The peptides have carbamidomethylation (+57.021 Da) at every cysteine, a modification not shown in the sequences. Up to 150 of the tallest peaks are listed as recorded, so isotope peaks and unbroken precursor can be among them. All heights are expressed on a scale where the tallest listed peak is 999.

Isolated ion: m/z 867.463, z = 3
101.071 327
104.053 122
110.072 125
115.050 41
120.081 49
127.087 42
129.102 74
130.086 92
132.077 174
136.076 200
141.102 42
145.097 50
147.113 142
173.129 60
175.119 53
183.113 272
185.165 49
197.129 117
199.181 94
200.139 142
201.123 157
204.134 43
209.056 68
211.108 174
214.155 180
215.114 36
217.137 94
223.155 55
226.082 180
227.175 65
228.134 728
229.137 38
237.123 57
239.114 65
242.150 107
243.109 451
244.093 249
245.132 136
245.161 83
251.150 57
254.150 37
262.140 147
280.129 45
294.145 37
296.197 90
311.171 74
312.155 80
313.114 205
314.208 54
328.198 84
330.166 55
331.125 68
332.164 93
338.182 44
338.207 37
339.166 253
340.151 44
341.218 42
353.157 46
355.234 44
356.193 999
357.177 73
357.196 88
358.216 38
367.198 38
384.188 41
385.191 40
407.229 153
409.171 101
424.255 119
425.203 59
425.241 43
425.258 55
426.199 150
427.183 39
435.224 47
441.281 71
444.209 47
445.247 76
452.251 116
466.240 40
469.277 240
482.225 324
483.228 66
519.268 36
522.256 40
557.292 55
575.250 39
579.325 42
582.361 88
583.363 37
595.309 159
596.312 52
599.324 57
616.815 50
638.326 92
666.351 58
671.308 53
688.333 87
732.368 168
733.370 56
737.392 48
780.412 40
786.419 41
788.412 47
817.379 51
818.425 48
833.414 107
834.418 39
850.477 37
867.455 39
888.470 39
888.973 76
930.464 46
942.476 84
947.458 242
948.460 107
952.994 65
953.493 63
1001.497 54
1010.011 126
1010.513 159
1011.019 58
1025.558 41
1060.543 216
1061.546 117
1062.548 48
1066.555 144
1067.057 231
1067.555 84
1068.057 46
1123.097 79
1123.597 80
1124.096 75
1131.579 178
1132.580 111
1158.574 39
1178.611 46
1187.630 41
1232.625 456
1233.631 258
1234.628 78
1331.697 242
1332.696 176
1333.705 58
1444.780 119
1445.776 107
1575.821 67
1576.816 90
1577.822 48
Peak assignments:
immonium Q 101.07
immonium M 104.05
immonium H 110.07
y1-18 129.10
y1-17 130.09
immonium Y 136.08
y1 147.11
int SL-28 173.13
int SL-18 183.11
int LL-28 199.18
a2 200.14
int SL 201.12
b2-17 211.11
int QL-28 214.16
int NQ-28 215.11
int LM-28 217.14
int HI-28 223.16
int NE-18 226.08
int LL 227.18
b2 228.13
b2 13C 229.14
int TH 239.11
int QL 242.15
int NQ 243.11
int NE 244.09
int LM 245.13
int HI 251.15
y2 262.14
int LVT-18 296.20
int ESL-18 312.16
int NES-18 313.11
int LVT 314.21
a3 328.20
int ESL 330.17
int NES 331.13
int SLM 332.16
b3-18 338.18
b3-17 339.17
int LLN 341.22
int NTH 353.16
int QLL 355.23
b3 356.19
int LNE 357.18
b3 13C 357.20
int LML 358.22
y3 425.20
a4 441.28
int LNES 444.21
int SLML 445.25
b4-17 452.25
int LNTH 466.24
b4 469.28
y4 482.23
y4 13C 483.23
y9-17(2+) 522.26
y10-18(2+) 557.29
b5 582.36
b5 13C 583.36
y5 595.31
y5 13C 596.31
y11(2+) 616.82
y12(2+) 666.35
y6 732.37
y6 13C 733.37
y14(2+) 788.41
y7 833.41
y7 13C 834.42
y16(2+) 888.47
y16(2+) 13C 888.97
y8 947.46
y8 13C 948.46
y17(2+) 952.99
y17(2+) 13C 953.49
y18-17(2+) 1001.50
y18(2+) 1010.01
y18(2+) 13C 1010.51
y18(2+) 13C2 1011.02
b9 1025.56
y9 1060.54
y9 13C 1061.55
y9 13C2 1062.55
y19(2+) 1066.56
y19(2+) 13C 1067.06
y19(2+) 13C2 1067.56
y19(2+) 13C3 1068.06
y20(2+) 1123.10
y20(2+) 13C 1123.60
y20(2+) 13C2 1124.10
y10 1131.58
y10 13C 1132.58
y21-17(2+) 1178.61
y11 1232.63
y11 13C 1233.63
y11 13C2 1234.63
y12 1331.70
y12 13C 1332.70
y12 13C2 1333.71
y13 1444.78
y13 13C 1445.78
y14 1575.82
y14 13C 1576.82
y14 13C2 1577.82
Best match: INQLLNESLMLVTALNTHIGYDK
Conf.: firm
Not ruled out: none close
PTMs: none; Formula: C115H190N30O36S; Calculated mass: 2599.3680 Da; Share of listed intensity explained: 82%; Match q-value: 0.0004; Source protein: Fumarate hydratase class II (fumC, Q8X769); Protein positions: 398-420; Order taken from the database: I1-N2, S8-L9

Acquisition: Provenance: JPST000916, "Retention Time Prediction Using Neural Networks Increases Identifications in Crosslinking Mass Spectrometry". Origin (species): Escherichia coli. Experimental condition: strain: K-12 BW25113; material: cell lysate (soluble high molecular weight proteome); treatment: crosslinked with disuccinimidyl suberate; extract: SEC fractions pooled, SCX and hSAX fractionation; fraction: SCX 18, hSAX 10. Digest: trypsin. The experiment used Q Exactive as its mass spectrometer.